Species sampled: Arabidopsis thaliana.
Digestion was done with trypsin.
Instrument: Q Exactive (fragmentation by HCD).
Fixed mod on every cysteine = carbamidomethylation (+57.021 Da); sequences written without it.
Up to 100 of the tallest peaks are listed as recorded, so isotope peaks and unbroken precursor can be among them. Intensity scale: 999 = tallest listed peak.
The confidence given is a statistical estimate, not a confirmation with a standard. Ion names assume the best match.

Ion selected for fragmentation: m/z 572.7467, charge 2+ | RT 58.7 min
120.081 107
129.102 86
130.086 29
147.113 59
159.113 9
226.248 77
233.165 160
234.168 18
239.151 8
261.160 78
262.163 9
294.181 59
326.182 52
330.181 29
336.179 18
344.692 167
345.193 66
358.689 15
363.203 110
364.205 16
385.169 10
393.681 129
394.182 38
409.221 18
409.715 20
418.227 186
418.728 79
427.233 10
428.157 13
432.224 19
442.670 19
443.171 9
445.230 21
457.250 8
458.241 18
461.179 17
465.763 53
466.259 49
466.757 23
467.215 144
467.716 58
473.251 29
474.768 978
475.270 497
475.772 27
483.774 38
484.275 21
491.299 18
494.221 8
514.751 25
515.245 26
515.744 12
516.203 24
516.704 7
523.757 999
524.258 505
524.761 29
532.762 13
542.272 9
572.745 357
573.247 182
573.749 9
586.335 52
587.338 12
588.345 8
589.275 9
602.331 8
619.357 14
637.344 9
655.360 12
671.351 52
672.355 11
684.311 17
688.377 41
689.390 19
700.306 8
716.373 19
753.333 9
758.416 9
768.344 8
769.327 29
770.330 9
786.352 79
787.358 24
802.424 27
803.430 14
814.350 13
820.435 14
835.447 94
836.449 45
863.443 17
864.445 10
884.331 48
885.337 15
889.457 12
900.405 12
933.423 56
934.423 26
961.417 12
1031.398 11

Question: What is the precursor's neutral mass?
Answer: First m/z − 1.00728, then × 2: 1143.479 Da.

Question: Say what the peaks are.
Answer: imm. F at 120.081, y1-H2O at 129.102, y1-NH3 at 130.086, y1 at 147.113, a2 at 233.165, a2 iso1 at 234.168, b2 at 261.160, b2 iso1 at 262.163, y2 at 294.181, b3-H3PO4 at 330.181, y3-H3PO4 at 363.203, y3-H3PO4 iso1 at 364.205, y6-H3PO4++ at 393.681, y6-H3PO4++ iso1 at 394.182, b3 at 428.157, y6++ at 442.670, y3-H2O at 443.171, b4-H3PO4 at 458.241, y3 at 461.179, y7-H3PO4++ at 467.215, y7-H3PO4++ iso1 at 467.716, y4-H3PO4 at 491.299, y7++ at 516.203, y7++ iso1 at 516.704, precursor-H3PO4++ at 523.757, precursor-H3PO4++ iso1 at 524.258, precursor-H3PO4++ iso2 at 524.761, precursor++ at 572.745, precursor++ iso1 at 573.247, precursor++ iso2 at 573.749, b5-H3PO4 at 586.335, b5-H3PO4 iso1 at 587.338, b5-H3PO4 iso2 at 588.345, y4 at 589.275, y5-H3PO4 at 619.357, b5 at 684.311, y5-NH3 at 700.306, b6-H3PO4 at 753.333, y6-H3PO4 at 786.352, y6-H3PO4 iso1 at 787.358, y6 at 884.331, y6 iso1 at 885.337, b7-H3PO4 at 900.405, y7-H3PO4 at 933.423, y7-H3PO4 iso1 at 934.423, y7 at 1031.398

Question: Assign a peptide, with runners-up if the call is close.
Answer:
#1 IFS[Phospho]QKS[Phospho]FK (confident)

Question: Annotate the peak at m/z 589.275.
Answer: Peak m/z 589.275 -> y4: the last 4 residues (KSFK), charge 1+.